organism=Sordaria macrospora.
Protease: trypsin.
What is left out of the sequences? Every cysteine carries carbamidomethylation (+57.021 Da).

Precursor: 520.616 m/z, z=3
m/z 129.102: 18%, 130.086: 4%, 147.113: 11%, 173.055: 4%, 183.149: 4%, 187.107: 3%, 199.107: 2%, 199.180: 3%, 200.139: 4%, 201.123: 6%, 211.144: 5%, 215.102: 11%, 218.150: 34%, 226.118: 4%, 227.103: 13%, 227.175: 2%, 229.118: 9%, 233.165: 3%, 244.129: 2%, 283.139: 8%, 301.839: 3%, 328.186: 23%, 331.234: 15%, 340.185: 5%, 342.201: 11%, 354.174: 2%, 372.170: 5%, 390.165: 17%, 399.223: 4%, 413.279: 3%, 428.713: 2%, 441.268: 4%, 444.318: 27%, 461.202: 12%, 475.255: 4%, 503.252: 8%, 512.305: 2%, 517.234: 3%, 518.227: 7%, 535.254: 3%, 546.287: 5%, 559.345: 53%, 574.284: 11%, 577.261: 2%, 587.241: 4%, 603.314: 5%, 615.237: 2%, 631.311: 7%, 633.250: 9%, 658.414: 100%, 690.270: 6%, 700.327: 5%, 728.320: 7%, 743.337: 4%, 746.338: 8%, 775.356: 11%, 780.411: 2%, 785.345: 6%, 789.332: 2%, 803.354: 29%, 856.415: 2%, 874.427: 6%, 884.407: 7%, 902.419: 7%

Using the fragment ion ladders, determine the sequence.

Given a precursor m/z of 520.616 and a charge of 3+, the neutral mass equals 1558.826 Da.

y fragments, read from the C-terminus, starting with one water and one proton (19.018):
y1 147.113: +128.095 = K
y2 218.150: +71.037 = A
y3 331.234: +113.084 = L/I
y4 444.318: +113.084 = L/I
y5 559.345: +115.027 = D
y6 658.414: +99.069 = V
From the last y ion to the intact peptide (MH+): 901.42 = an unread stretch

b series read N-terminus first; origin at a proton (1.007):
b2 211.144: +210.137 = possibly L/I + P
b3 340.185: +129.041 = E
b4 503.252: +163.067 = Y
b5 574.284: +71.032 = A
b6 631.311: +57.027 = G
b7 746.338: +115.027 = D
b8 803.354: +57.016 = G
b9 902.419: +99.065 = V

Partial sequence: <gap 210.137>EYAGDGVVDLLAK. I and L are not distinguished.

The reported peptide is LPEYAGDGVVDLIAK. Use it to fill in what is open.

LP accounts for the 210.137 gap (calc. 210.137).
Calculated mass 1558.824 Da; observed 1558.826 Da.

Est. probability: 98%
Ion assignments: {"y6": 658.414, "y5": 559.345, "y2": 218.150, "b8": 803.354, "y4": 444.318, "internal VDL": 328.186, "y1-H2O": 129.102, "internal PEY": 390.165, "y3": 331.234, "internal PE": 227.103, "internal PEYA": 461.202, "internal DLI": 342.201, "b5": 574.284, "y1": 147.113, "internal VD": 215.102, "internal PEYAGD": 633.250, "internal DL": 229.118, "b4": 503.252, "b7": 746.338, "b9": 902.419, "b6": 631.311, "internal PEYAG": 518.227, "b9-H2O": 884.407, "b7-H2O": 728.320, "b8-H2O": 785.345, "a9": 874.427, "y2-NH3": 201.123, "b3": 340.185, "b2": 211.144, "a6": 603.314, "internal VDLI": 441.268, "internal GD": 173.055, "y2-H2O": 200.139, "a4": 475.255, "y1-NH3": 130.086, "a2": 183.149, "internal VD-CO": 187.107, "internal LI-CO": 199.180, "internal LI": 227.175, "internal PE-CO": 199.107}